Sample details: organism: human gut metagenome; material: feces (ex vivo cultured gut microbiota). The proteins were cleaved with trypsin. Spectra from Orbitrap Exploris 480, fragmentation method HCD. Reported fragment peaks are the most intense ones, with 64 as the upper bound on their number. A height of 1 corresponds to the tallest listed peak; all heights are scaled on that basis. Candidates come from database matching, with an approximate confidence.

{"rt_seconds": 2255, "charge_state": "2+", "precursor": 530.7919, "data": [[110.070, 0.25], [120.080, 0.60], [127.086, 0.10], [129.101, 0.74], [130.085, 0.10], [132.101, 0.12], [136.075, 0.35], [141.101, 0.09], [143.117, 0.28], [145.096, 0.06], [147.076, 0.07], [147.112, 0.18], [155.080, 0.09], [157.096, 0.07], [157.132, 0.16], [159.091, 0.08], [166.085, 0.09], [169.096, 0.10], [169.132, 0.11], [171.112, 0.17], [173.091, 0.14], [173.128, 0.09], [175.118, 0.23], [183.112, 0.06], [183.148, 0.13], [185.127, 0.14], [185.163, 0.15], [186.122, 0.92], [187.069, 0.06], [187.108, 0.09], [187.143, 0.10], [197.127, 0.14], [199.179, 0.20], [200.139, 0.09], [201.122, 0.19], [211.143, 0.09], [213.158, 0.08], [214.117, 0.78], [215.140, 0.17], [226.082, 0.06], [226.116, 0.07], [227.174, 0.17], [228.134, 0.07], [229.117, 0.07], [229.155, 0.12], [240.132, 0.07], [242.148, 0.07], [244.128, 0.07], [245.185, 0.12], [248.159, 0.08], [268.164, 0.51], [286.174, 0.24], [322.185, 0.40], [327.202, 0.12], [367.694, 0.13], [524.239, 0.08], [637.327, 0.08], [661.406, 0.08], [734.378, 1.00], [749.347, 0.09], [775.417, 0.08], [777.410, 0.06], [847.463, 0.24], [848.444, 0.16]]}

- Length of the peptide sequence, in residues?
  9 residues long.

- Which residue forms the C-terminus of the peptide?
  R, that is, arginine.

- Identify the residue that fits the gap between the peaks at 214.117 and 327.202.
  With a residue mass of 113.084, leucine or isoleucine (L/I) matches the gap of 113.085.

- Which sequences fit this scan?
  1. NVIPLSDFR [confident, 99%]

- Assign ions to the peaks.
  120.08 is imm(F); 175.12 is y(1); 186.12 is a(2); 214.12 is b(2); 322.19 is y(2); 327.20 is b(3); 367.69 is y(6)²⁺; 524.24 is y(4); 637.33 is y(5); 734.38 is y(6); 847.46 is y(7)

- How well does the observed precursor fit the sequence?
  m/z (calc) = 530.7929; error = -1.9 ppm.

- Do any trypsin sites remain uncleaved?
  No.

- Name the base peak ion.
  The ion y(6) accounts for m/z 734.378: the last 6 residues (PLSDFR), charge 1+.